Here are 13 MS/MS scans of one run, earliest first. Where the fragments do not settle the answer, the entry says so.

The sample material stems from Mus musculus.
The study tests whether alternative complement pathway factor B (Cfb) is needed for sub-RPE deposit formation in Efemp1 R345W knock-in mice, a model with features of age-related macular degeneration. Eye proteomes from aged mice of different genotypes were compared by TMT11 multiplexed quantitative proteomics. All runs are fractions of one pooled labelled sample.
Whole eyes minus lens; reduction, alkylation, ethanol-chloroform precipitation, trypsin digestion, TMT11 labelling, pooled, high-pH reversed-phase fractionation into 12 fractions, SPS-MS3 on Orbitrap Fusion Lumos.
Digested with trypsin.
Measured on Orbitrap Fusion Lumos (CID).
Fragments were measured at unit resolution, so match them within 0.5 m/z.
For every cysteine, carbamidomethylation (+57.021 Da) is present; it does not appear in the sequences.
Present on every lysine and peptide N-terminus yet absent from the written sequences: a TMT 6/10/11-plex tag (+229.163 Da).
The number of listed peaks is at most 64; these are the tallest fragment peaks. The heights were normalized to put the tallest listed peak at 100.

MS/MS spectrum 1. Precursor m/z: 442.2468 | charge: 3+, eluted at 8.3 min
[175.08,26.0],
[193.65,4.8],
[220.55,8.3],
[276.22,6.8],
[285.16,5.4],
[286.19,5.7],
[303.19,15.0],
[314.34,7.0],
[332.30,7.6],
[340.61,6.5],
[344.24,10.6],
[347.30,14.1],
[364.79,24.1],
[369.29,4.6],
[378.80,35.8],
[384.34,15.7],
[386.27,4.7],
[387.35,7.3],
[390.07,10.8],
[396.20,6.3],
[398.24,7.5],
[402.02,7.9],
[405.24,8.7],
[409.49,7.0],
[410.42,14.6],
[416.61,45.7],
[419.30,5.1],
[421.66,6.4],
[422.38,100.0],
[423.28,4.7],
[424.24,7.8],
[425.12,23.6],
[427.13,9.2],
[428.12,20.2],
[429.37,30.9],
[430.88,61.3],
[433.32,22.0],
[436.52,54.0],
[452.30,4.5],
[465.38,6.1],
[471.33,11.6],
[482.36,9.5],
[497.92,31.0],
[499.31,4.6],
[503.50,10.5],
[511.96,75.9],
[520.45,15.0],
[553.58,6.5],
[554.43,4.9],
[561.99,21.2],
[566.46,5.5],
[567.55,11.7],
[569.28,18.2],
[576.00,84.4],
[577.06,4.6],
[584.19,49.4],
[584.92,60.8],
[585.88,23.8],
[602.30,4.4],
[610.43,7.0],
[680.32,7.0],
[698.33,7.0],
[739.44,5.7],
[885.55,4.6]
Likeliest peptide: RLQEEHQR
Reliability: 0.99
Modifications: only the fixed ones
Error: -1.9 ppm
Bonds covered: 7 of 7
Protein: Periplakin (Ppl, Q9R269)
Identified fragments: [(175.08, "y1"), (303.19, "y2"), (220.55, "y3²⁺"), (569.28, "y4"), (698.33, "y5"), (386.27, "b1"), (193.65, "b1²⁺"), (499.31, "b2"), (378.80, "b4²⁺"), (885.55, "b5"), (511.96, "b6²⁺"), (576.00, "b7²⁺"), (384.34, "b7³⁺"), (286.19, "y2-NH3"), (422.38, "y3-H2O"), (482.36, "b2-NH3"), (610.43, "b3-NH3"), (471.33, "a2"), (436.52, "parent-H2O³⁺")]

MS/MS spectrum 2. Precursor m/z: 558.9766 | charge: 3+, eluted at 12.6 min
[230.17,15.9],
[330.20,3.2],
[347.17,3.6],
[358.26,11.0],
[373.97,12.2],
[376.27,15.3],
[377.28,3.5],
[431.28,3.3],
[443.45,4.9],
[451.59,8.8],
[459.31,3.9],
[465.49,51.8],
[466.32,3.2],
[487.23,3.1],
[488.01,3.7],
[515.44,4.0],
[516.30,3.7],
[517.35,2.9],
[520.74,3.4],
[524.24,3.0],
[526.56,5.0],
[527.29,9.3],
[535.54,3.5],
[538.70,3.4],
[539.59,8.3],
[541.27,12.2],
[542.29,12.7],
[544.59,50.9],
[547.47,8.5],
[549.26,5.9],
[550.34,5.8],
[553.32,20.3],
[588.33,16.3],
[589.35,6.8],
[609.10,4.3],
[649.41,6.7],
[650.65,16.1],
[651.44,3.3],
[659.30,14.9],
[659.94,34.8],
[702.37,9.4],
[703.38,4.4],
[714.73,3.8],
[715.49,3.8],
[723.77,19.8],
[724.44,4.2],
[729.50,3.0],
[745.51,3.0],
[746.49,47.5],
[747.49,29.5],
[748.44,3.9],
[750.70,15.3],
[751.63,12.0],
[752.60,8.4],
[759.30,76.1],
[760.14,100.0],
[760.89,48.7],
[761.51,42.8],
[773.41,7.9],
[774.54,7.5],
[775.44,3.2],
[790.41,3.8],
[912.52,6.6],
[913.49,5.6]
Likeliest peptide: QTENARPSGEK
Reliability: 0.99
Modifications: only the fixed ones
Error: -1.4 ppm
Bonds covered: 8 of 10
Protein: LIM domain and actin-binding protein 1 (Lima1, Q9ERG0)
Identified fragments: [(376.27, "y1"), (649.41, "y4"), (746.49, "y5"), (373.97, "y5²⁺"), (451.59, "y6²⁺"), (544.59, "y8²⁺"), (659.30, "y10²⁺"), (358.26, "b1"), (459.31, "b2"), (230.17, "b2²⁺"), (588.33, "b3"), (702.37, "b4"), (773.41, "b5"), (465.49, "b6²⁺"), (912.52, "b6-NH3"), (330.20, "a1"), (431.28, "a2"), (650.65, "b10²⁺ or y10-H2O²⁺"), (553.32, "parent-H2O³⁺"), (377.28, "y1 13C"), (589.35, "b3 13C"), (703.38, "b4 13C"), (747.49, "y5 13C")]

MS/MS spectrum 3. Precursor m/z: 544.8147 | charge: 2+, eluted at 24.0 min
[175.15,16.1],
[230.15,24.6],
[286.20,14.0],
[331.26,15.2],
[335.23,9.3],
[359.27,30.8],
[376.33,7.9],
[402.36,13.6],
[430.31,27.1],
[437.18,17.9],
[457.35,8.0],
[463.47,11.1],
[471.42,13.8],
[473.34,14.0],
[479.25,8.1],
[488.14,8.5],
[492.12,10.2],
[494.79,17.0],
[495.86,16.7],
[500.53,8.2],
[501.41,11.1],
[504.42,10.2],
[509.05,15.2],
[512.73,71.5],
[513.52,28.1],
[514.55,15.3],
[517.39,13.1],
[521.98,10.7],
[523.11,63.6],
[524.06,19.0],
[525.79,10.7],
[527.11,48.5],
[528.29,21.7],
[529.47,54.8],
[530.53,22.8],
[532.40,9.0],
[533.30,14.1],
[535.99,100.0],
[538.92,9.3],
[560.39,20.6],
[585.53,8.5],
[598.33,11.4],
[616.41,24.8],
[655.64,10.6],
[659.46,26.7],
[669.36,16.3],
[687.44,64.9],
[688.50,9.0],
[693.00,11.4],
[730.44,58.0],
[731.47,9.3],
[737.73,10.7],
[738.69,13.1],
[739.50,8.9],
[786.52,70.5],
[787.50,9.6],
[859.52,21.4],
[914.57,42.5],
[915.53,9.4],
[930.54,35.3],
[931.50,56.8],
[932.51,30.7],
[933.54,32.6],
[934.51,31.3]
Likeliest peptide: EAVSAVQR
Reliability: 0.99
Modifications: only the fixed ones
Error: -3.7 ppm
Bonds covered: 7 of 7
Protein: Serine dehydratase-like (Sdsl, Q8R238)
Identified fragments: [(175.15, "y1"), (473.34, "y4"), (560.39, "y5"), (659.46, "y6"), (730.44, "y7"), (359.27, "b1"), (430.31, "b2"), (529.47, "b3"), (616.41, "b4"), (687.44, "b5"), (786.52, "b6"), (914.57, "b7"), (286.20, "y2-NH3"), (598.33, "b4-H2O"), (669.36, "b5-H2O"), (331.26, "a1"), (501.41, "a3"), (402.36, "y3 or a2"), (535.99, "parent-H2O²⁺"), (530.53, "b3 13C"), (688.50, "b5 13C"), (731.47, "y7 13C"), (787.50, "b6 13C"), (915.53, "b7 13C")]

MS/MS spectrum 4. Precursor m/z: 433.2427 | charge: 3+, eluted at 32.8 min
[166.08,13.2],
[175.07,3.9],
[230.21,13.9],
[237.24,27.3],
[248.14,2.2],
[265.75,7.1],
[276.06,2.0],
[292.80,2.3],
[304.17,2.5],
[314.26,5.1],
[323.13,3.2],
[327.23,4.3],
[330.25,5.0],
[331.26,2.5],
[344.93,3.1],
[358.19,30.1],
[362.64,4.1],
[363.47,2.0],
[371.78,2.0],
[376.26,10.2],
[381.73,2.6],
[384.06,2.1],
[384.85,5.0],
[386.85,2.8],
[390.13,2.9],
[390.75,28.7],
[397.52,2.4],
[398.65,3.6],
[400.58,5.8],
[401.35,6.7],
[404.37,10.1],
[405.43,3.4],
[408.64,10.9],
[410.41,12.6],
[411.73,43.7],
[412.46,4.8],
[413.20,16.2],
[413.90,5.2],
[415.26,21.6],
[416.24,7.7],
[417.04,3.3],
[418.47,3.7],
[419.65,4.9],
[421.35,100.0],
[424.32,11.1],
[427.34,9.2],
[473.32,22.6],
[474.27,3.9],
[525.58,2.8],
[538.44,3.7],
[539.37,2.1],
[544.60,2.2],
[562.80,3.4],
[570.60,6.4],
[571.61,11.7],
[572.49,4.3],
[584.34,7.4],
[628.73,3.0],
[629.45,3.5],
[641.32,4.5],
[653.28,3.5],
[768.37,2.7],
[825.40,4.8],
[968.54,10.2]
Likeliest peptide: GPPGDDGPK
Reliability: 0.90
Modifications: only the fixed ones
Error: -1.3 ppm
Bonds covered: 5 of 8
Identified fragments: [(376.26, "y1"), (473.32, "y2"), (237.24, "y2²⁺"), (538.44, "b4"), (653.28, "b5"), (768.37, "b6"), (825.40, "b7"), (413.20, "b7²⁺"), (358.19, "y1-H2O"), (404.37, "b7-H2O²⁺"), (427.34, "parent-H2O³⁺"), (474.27, "y2 13C")]

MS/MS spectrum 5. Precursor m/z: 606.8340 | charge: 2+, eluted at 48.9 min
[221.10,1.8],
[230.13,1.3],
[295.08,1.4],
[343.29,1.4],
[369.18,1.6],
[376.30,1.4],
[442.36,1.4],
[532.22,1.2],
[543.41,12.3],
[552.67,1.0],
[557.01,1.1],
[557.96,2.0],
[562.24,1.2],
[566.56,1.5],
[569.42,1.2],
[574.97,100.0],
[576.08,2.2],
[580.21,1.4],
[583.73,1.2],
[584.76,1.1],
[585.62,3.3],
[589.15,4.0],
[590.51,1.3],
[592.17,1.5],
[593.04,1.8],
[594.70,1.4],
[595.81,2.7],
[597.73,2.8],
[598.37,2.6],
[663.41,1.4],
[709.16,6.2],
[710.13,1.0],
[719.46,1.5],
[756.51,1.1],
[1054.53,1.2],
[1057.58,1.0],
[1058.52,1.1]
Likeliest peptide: YQVVATM(ox)R
Reliability: 0.85
Modifications: oxidation on M7
Error: -0.1 ppm
Bonds covered: 0 of 7
Protein: Retinol dehydrogenase (Rdh8, D3Z6W3)
Identified fragments: [(597.73, "parent-H2O²⁺")]

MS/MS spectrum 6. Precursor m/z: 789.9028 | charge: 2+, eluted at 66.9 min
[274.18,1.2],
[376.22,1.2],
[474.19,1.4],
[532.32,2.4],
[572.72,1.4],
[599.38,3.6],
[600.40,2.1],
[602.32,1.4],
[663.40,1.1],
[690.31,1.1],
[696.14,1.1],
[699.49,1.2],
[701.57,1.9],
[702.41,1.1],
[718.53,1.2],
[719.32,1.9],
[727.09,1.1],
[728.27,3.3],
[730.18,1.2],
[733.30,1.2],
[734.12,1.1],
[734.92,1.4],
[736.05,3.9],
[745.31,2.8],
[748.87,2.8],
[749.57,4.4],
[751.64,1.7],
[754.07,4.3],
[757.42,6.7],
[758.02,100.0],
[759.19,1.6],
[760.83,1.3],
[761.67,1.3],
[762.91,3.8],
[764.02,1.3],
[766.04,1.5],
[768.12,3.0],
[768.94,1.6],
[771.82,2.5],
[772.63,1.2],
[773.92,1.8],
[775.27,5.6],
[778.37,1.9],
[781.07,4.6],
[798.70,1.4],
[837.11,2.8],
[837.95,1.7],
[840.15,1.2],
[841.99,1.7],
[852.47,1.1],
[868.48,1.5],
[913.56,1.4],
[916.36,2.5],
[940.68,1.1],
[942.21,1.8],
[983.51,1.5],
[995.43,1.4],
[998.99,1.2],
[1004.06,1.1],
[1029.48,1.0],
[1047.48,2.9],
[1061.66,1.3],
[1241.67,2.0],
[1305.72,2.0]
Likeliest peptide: NSTPSAELM(ox)EVR
Reliability: 0.90
Modifications: oxidation on M9
Error: -0.7 ppm
Bonds covered: 3 of 11
Protein: Neurobeachin (Nbea, Q9EPN1)
Identified fragments: [(1047.48, "y9"), (916.36, "b7"), (1305.72, "b10"), (775.27, "y6-NH3"), (781.07, "parent-H2O²⁺")]

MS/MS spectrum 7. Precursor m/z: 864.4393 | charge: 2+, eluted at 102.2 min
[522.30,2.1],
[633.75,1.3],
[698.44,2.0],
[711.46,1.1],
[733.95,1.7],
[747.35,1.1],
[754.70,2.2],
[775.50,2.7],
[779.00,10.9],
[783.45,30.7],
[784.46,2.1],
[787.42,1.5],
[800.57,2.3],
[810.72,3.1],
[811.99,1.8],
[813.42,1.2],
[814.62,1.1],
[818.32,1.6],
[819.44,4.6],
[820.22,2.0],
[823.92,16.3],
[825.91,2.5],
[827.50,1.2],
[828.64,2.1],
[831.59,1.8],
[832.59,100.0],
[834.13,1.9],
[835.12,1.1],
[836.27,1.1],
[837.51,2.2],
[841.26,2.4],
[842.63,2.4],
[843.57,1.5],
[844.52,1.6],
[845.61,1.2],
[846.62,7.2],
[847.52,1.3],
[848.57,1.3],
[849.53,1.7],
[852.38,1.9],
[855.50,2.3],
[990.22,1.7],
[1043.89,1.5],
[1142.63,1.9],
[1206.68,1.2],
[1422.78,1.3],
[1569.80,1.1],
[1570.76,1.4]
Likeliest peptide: YEGGGTM(ox)FTYK
Reliability: 0.60
Identified fragments: [(855.50, "parent-H2O²⁺")]

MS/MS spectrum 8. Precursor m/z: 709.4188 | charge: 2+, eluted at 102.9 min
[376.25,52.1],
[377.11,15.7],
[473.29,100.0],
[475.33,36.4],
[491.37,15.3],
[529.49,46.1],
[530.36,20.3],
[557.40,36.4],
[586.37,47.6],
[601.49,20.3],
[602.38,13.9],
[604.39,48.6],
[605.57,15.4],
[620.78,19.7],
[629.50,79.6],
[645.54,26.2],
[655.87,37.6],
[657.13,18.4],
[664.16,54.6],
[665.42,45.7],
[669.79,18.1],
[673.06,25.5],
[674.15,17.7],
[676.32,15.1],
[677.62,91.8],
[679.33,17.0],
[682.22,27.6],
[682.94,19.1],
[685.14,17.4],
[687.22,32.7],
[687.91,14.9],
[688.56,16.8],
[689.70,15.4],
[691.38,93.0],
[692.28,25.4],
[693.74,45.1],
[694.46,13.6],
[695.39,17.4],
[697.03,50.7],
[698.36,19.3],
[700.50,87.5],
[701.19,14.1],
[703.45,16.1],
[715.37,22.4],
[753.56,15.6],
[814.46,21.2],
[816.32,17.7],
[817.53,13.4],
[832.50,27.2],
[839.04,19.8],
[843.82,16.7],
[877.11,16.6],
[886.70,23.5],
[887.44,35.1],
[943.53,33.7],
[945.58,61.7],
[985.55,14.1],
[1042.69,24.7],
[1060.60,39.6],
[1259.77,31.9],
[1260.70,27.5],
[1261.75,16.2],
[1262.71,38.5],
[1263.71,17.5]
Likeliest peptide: QDLEVEVK
Reliability: 0.99
Modifications: only the fixed ones
Error: +0.0 ppm
Bonds covered: 7 of 7
Protein: Extended synaptotagmin-2 (Esyt2, Q3TZZ7)
Identified fragments: [(376.25, "y1"), (475.33, "y2"), (604.39, "y3"), (703.45, "y4"), (832.50, "y5"), (945.58, "y6"), (1060.60, "y7"), (473.29, "b2"), (586.37, "b3"), (715.37, "b4"), (814.46, "b5"), (943.53, "b6"), (698.36, "b4-NH3"), (1042.69, "b7 or y7-H2O"), (700.50, "parent-H2O²⁺"), (377.11, "y1 13C"), (605.57, "y3 13C")]

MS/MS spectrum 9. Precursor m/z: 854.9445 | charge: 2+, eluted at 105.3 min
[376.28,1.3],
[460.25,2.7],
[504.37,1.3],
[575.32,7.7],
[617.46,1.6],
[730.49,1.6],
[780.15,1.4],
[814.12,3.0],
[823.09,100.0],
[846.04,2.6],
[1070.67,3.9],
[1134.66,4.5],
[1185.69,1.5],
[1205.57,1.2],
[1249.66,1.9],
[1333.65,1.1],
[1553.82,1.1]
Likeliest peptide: DDDAGM(ox)ELLQK
Reliability: 0.90
Modifications: oxidation on M6
Error: -0.6 ppm
Bonds covered: 6 of 10
Protein: Stromelysin-1 (Mmp3, P28862)
Identified fragments: [(376.28, "y1"), (504.37, "y2"), (617.46, "y3"), (730.49, "y4"), (1134.66, "y8"), (1249.66, "y9"), (460.25, "b2"), (575.32, "b3"), (1205.57, "b9"), (1333.65, "b10"), (846.04, "parent-H2O²⁺")]

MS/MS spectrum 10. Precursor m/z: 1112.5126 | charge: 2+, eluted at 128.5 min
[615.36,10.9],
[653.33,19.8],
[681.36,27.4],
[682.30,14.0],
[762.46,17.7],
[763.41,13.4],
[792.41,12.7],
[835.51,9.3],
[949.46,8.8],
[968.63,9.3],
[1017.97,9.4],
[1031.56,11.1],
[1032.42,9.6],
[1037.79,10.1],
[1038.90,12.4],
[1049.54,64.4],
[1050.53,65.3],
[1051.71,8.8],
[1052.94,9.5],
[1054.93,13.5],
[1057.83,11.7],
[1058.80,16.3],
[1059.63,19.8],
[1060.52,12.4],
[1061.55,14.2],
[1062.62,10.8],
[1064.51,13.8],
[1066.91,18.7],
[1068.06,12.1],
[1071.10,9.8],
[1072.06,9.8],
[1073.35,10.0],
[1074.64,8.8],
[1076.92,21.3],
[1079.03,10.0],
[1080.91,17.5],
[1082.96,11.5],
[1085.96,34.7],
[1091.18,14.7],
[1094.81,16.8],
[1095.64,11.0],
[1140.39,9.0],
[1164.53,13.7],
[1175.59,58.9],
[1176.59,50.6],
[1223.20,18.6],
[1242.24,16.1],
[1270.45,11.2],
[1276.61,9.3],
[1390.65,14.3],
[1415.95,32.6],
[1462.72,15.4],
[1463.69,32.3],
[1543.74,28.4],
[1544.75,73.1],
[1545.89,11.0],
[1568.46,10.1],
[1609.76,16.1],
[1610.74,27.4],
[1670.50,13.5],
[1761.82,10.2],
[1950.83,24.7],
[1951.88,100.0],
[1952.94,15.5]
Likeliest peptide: SFGCPGPQDTGEFPEDVR
Reliability: 0.90
Modifications: only the fixed ones
Error: +0.0 ppm
Bonds covered: 8 of 17
Protein: G-protein-signaling modulator 2 (Gpsm2, Q8VDU0)
Identified fragments: [(615.36, "y5"), (762.46, "y6"), (1049.54, "y9"), (1164.53, "y10"), (1543.74, "y14"), (681.36, "b4"), (835.51, "b6"), (1060.52, "b8"), (1175.59, "b9"), (1276.61, "b10"), (1462.72, "b12"), (1609.76, "b13"), (1950.83, "b16"), (1031.56, "y9-H2O"), (653.33, "a4"), (682.30, "b4 13C"), (1176.59, "b9 13C")]

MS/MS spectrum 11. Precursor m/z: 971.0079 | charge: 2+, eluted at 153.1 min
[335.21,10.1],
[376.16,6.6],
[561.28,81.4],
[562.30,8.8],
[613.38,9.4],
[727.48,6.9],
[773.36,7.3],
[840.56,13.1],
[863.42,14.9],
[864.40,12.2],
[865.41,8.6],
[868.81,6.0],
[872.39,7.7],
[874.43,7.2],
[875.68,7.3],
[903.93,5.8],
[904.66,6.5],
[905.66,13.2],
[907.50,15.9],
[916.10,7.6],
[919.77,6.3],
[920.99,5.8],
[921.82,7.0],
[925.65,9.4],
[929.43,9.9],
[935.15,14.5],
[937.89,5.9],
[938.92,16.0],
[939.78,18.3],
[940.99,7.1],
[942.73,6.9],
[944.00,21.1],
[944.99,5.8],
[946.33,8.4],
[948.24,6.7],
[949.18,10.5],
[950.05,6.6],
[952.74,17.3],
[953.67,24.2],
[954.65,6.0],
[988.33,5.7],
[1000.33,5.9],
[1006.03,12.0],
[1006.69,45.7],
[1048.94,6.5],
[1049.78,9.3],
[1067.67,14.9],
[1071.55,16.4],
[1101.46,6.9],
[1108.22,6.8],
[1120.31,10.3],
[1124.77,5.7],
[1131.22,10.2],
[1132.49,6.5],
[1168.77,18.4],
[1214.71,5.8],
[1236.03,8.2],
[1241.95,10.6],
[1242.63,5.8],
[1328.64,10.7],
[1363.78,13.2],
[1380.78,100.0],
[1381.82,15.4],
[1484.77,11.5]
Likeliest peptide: NIGVNLLNTPDPECR
Reliability: 0.99
Modifications: only the fixed ones
Error: +1.2 ppm
Bonds covered: 9 of 14
Protein: KN motif and ankyrin repeat domain-containing protein 4 (Kank4, Q6P9J5)
Identified fragments: [(335.21, "y2"), (561.28, "y4"), (773.36, "y6"), (874.43, "y7"), (988.33, "y8"), (1101.46, "y9"), (1214.71, "y10"), (1328.64, "y11"), (1484.77, "y13"), (613.38, "b4"), (727.48, "b5"), (840.56, "b6"), (953.67, "b7"), (1067.67, "b8"), (1168.77, "b9"), (1380.78, "b11"), (1363.78, "b11-NH3"), (925.65, "a7"), (562.30, "y4 13C"), (954.65, "b7 13C"), (1381.82, "b11 13C")]

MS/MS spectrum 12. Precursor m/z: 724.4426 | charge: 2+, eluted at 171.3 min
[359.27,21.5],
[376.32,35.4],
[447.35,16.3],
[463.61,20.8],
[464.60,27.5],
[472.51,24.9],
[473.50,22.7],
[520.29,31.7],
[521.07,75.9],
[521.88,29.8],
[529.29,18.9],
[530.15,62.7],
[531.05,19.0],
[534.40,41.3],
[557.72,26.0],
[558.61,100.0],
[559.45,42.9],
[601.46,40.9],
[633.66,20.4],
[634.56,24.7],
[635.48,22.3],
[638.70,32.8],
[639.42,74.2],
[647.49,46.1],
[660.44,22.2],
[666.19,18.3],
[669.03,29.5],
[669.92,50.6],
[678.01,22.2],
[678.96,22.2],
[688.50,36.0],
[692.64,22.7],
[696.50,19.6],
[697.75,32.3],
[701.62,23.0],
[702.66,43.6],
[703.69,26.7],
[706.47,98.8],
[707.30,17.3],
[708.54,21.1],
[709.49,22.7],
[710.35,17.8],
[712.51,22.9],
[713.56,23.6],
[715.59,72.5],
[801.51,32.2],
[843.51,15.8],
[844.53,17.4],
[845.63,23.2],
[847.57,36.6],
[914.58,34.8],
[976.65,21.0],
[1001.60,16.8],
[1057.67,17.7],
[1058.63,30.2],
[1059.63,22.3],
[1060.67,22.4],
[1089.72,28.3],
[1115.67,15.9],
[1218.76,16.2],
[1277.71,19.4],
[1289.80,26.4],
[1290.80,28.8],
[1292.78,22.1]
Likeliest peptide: ELESLLSAK
Reliability: 0.99
Modifications: only the fixed ones
Error: +0.5 ppm
Bonds covered: 8 of 8
Protein: Guanylate-binding protein 5 (Gbp5, Q8CFB4)
Identified fragments: [(376.32, "y1"), (447.35, "y2"), (534.40, "y3"), (647.49, "y4"), (847.57, "y6"), (976.65, "y7"), (1089.72, "y8"), (359.27, "b1"), (601.46, "b3"), (688.50, "b4"), (801.51, "b5"), (914.58, "b6"), (1001.60, "b7"), (660.44, "a4"), (715.59, "parent-H2O²⁺")]

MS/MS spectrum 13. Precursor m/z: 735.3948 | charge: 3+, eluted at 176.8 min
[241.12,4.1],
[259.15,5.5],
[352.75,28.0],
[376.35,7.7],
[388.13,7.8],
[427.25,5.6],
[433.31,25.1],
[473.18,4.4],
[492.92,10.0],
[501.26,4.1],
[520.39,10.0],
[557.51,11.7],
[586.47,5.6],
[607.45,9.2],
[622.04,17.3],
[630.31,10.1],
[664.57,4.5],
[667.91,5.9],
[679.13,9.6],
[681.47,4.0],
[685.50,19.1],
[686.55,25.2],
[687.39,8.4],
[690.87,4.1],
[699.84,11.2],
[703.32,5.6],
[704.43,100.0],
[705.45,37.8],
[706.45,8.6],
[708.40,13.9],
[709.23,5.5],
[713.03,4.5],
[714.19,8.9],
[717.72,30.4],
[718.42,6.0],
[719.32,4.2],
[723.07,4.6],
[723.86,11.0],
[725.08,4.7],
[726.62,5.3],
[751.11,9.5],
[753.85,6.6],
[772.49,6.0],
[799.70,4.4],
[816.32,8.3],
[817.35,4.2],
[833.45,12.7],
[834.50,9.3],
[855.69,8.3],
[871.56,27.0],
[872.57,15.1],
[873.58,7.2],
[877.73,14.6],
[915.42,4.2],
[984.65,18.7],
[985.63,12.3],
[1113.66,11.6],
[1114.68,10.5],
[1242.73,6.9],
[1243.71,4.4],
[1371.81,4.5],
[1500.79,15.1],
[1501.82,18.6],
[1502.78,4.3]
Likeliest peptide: QDIVSVLEEEEPSSGK
Reliability: 0.99
Modifications: only the fixed ones
Error: +0.0 ppm
Bonds covered: 14 of 15
Protein: Zinc finger protein 37 (Zfp37, P17141)
Identified fragments: [(376.35, "y1"), (433.31, "y2"), (520.39, "y3"), (607.45, "y4"), (704.43, "y5"), (352.75, "y5²⁺"), (833.45, "y6"), (473.18, "b2"), (586.47, "b3"), (685.50, "b4"), (772.49, "b5"), (871.56, "b6"), (984.65, "b7"), (492.92, "b7²⁺"), (1113.66, "b8"), (557.51, "b8²⁺"), (1242.73, "b9"), (622.04, "b9²⁺"), (1371.81, "b10"), (686.55, "b10²⁺"), (1500.79, "b11"), (751.11, "b11²⁺"), (799.70, "b12²⁺"), (1501.82, "y12-H2O"), (877.73, "b14-H2O²⁺"), (705.45, "y5 13C"), (872.57, "b6 13C"), (985.63, "b7 13C"), (1243.71, "b9 13C")]